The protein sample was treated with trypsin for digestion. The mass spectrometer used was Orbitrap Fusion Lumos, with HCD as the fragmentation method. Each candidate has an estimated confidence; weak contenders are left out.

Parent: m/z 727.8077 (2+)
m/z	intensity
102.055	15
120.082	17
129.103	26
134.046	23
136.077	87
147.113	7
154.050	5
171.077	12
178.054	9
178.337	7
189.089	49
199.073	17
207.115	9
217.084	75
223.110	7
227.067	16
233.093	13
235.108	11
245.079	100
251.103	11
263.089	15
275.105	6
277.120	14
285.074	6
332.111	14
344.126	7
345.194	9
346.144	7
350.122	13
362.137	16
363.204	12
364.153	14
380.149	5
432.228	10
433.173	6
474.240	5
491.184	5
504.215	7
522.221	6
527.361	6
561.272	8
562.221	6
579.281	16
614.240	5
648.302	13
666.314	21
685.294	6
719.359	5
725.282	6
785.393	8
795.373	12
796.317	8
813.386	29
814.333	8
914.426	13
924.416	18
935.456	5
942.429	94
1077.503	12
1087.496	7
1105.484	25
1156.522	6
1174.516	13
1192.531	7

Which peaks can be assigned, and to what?
ion	m/z
y1 +D	134.046
y2 +E	263.089
y3 +S	350.122
b3 +KYA	363.204
b5 +SE	579.281
b6 +S	666.314
b7 +F	813.386
b8 +E	942.429
b9 +Y	1105.484
b10 +S	1192.531
y2-H2O	245.079
y3-H2O	332.111
b3-H2O	345.194
b4-H2O	432.228
b5-H2O	561.272
b6-H2O	648.302
b7-H2O	795.373
b8-H2O	924.416
b10-H2O	1174.516
a7	785.393
a8	914.426
a9	1077.503
int(SE-CO)	189.089
int(SE-H2O)	199.073
int(YA-CO)	207.115
int(SE)	217.084
int(YS-CO)	223.110
int(YS-H2O)	233.093
int(YA)	235.108
int(YS)	251.103
int(FE)	277.120
int(ESF-H2O)	346.144
int(EYS-H2O)	362.137
int(ESF)	364.153
int(EYS)	380.149
immonium E	102.055
immonium F	120.082
immonium Y	136.077

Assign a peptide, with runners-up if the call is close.
KYASESFEYSED
Confidence: almost certain